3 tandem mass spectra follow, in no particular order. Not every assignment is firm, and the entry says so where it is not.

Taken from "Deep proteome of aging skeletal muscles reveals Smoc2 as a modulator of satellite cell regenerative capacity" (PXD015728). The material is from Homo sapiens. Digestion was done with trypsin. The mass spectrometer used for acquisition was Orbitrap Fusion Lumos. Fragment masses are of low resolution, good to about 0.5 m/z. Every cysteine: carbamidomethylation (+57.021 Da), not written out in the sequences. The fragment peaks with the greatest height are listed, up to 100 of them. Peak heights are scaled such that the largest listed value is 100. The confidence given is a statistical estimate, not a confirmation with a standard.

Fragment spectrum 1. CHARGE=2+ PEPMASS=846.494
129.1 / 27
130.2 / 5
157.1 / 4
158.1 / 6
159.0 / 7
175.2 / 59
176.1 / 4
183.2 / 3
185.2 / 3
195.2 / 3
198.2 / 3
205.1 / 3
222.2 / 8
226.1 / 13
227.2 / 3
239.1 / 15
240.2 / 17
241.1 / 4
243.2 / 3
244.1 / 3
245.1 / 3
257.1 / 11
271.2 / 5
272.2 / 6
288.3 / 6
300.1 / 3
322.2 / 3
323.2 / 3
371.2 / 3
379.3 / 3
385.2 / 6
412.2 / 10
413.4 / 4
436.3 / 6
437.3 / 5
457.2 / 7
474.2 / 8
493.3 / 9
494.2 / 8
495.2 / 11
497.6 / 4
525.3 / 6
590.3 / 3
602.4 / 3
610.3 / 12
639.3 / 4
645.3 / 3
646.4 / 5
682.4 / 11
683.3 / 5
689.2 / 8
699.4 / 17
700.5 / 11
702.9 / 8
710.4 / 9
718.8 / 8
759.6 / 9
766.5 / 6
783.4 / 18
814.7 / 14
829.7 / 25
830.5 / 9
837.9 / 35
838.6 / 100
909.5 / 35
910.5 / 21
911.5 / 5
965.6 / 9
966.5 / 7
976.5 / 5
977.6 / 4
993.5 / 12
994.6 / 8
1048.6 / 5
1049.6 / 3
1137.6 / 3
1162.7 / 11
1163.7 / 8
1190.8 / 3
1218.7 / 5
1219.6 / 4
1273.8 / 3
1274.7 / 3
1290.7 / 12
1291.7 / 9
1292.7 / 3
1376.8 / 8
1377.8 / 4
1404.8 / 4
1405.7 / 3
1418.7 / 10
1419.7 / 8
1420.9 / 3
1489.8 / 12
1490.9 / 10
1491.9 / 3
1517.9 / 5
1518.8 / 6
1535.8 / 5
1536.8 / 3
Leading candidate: KQKQNRPIPQWIR, confident
Bonds covered: 9 of 12; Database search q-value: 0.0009; Order taken from the database: K1-Q2, N5-R6, P7-I8
Explained peaks:
- 175.2: y1
- 288.3: y2
- 474.2: y3
- 602.4: y4
- 699.4: y5
- 909.5: y7
- 590.3: y9 2+
- 257.1: b2
- 385.2: b3
- 783.4: b6
- 993.5: b8
- 1218.7: b10
- 1404.8: b11
- 1517.9: b12
- 759.6: b12 2+
- 157.1: y1-H2O
- 158.1: y1-NH3
- 271.2: y2-NH3
- 457.2: y3-NH3
- 682.4: y5-NH3
- 1048.6: y8-NH3
- 1162.7: y9-NH3
- 1290.7: y10-NH3
- 1418.7: y11-NH3
- 239.1: b2-H2O
- 240.2: b2-NH3
- 495.2: b4-H2O
- 610.3: b5-NH3
- 766.5: b6-NH3
- 976.5: b8-NH3
- 965.6: a8
- 1489.8: a12
- 837.9: precursor-H2O 2+
- 159.0: immonium W
- 683.3: y5-NH3 13C
- 910.5: y7 13C
- 977.6: b8-NH3 13C
- 994.6: b8 13C
- 1049.6: y8-NH3 13C
- 1163.7: y9-NH3 13C
- 1219.6: b10 13C
- 1291.7: y10-NH3 13C
- 1405.7: b11 13C
- 1419.7: y11-NH3 13C

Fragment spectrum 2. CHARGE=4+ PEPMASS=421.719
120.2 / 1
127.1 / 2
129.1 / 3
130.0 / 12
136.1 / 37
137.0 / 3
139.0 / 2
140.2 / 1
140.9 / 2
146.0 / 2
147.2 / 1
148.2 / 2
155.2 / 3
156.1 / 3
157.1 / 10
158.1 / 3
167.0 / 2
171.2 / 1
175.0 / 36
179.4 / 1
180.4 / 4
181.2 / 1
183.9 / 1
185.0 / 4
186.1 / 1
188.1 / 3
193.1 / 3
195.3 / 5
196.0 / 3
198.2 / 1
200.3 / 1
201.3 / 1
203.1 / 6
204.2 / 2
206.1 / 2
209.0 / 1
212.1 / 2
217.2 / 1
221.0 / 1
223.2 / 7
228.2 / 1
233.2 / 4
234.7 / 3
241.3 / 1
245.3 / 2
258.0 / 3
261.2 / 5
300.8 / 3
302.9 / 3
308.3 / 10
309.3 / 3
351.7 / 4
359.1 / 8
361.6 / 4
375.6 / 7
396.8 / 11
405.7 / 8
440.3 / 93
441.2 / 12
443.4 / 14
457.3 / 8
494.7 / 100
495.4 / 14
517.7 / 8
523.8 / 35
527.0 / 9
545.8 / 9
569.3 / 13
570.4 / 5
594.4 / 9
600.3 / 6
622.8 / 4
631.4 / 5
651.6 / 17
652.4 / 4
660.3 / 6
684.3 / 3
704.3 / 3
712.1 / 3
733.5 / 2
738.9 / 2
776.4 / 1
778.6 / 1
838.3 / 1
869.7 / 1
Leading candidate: DSYGGPPRREPLPSR, likely
Explained peaks:
- 359.1: y3
- 569.3: y5
- 631.4: y11 2+
- 440.3: y12 3+
- 494.7: y13 3+
- 523.8: y14 3+
- 203.1: b2
- 157.1: y1-H2O
- 185.0: b2-H2O
- 175.0: y1 or a2
- 136.1: immonium Y
- 570.4: y5 13C

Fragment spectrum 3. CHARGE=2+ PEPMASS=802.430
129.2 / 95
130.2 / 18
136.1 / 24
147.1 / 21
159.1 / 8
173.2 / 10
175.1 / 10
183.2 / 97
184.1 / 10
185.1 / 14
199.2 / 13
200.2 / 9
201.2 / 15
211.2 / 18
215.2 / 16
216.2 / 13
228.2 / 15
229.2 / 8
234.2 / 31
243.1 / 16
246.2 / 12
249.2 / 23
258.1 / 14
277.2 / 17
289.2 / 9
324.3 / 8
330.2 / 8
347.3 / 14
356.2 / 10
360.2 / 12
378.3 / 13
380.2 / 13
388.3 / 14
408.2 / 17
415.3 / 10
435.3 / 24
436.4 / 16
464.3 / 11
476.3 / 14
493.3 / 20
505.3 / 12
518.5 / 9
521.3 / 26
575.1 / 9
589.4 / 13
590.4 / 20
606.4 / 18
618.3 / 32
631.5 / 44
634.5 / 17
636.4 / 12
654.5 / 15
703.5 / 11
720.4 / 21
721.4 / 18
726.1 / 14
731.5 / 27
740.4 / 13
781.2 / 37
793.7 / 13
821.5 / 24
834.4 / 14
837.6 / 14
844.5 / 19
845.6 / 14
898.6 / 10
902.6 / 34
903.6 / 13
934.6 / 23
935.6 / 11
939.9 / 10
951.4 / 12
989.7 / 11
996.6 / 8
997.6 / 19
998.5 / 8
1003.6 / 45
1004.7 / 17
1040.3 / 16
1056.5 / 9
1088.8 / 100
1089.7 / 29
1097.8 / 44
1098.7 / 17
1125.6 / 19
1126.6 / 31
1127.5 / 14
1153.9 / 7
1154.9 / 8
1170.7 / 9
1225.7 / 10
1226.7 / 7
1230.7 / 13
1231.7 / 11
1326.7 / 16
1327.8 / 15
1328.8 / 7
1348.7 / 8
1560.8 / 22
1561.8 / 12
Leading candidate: ELMNLTGTIPVPYR, probable
Bonds covered: 7 of 13; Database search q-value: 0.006; Order taken from the database: E1-L2, N4-L5, G7-I9, P10-V11, P12-Y13
Explained peaks:
- 175.1: y1
- 435.3: y3
- 631.5: y5
- 902.6: y8
- 1003.6: y9
- 1230.7: y11
- 243.1: b2
- 356.2: b3-H2O
- 215.2: a2
- 793.7: precursor-H2O 2+
- 136.1: immonium Y
- 903.6: y8 13C
- 1004.7: y9 13C
- 1231.7: y11 13C